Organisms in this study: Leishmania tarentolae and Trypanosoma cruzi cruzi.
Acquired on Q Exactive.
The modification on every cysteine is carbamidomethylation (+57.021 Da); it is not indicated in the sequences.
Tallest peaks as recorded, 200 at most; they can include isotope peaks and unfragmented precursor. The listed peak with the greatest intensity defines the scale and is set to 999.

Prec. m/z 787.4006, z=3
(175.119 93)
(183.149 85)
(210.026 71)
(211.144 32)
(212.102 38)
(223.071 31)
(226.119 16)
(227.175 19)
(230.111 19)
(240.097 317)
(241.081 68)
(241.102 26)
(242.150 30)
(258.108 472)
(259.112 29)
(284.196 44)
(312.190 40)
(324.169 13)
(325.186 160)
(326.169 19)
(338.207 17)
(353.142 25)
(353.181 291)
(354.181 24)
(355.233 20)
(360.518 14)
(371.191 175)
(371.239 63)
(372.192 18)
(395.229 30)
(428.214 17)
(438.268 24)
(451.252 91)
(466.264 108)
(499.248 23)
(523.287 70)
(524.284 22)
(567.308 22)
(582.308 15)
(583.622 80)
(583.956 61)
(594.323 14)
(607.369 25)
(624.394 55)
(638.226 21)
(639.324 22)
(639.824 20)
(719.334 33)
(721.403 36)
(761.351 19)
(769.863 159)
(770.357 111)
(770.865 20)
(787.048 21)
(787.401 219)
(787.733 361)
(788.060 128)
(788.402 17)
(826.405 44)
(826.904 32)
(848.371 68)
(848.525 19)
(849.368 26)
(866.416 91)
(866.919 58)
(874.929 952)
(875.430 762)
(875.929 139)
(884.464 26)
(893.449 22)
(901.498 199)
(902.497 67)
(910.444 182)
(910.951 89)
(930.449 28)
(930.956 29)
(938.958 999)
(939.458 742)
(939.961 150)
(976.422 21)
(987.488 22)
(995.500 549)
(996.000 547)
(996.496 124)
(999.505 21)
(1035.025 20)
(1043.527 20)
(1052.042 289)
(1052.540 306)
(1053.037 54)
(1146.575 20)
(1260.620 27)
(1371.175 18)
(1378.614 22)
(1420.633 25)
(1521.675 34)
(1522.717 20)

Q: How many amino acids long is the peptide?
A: Its length is 20 residues.

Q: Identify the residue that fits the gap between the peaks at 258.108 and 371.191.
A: Delta = 113.083; match: leucine or isoleucine (L/I) (residue mass 113.084).

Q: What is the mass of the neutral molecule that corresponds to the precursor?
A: (m/z − 1.00728) × 3 = 2359.180 Da.

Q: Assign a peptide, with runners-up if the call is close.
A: EQILGAPITCNFDYNPRPVR (99%)

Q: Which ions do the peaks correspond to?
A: 175.12 is y1, 371.24 is y3, 624.39 is y5, 901.50 is y7, 451.25 is y7(2+), 582.31 is y9(2+), 639.32 is y10(2+), 719.33 is y11(2+), 769.86 is y12(2+), 826.41 is y13(2+), 874.93 is y14(2+), 910.44 is y15(2+), 938.96 is y16(2+), 1052.04 is y18(2+), 258.11 is b2, 371.19 is b3, 607.37 is y5-17, 721.40 is y6-17, 884.46 is y7-17, 999.51 is y8-17, 1146.58 is y9-17, 1260.62 is y10-17, 1420.63 is y11-17, 1521.68 is y12-17, 761.35 is y12-17(2+), 866.42 is y14-17(2+), 930.45 is y16-17(2+), 1043.53 is y18-17(2+), 240.10 is b2-18, 241.08 is b2-17, 353.18 is b3-18, 466.26 is b4-18, 523.29 is b5-18, 594.32 is b6-18, 230.11 is a2, 787.40 is parent(3+), 183.15 is int(PI-28), 211.14 is int(PI), 212.10 is int(NP), 226.12 is int(GAP), 227.18 is int(IL), 242.15 is int(QI), 284.20 is int(ILG), 312.19 is int(PIT), 355.23 is int(QIL), 241.10 is b2-18 13C, 259.11 is b2 13C, 354.18 is b3-18 13C, 372.19 is b3 13C, 524.28 is b5-18 13C, 639.82 is y10(2+) 13C, 770.36 is y12(2+) 13C, 770.87 is y12(2+) 13C2, 787.73 is parent(3+) 13C, 788.06 is parent(3+) 13C2, 788.40 is parent(3+) 13C3, 826.90 is y13(2+) 13C, 866.92 is y14-17(2+) 13C, 875.43 is y14(2+) 13C, 875.93 is y14(2+) 13C2, 902.50 is y7 13C, 910.95 is y15(2+) 13C, 930.96 is y16-17(2+) 13C, 939.46 is y16(2+) 13C, 939.96 is y16(2+) 13C2, 1052.54 is y18(2+) 13C, 1053.04 is y18(2+) 13C2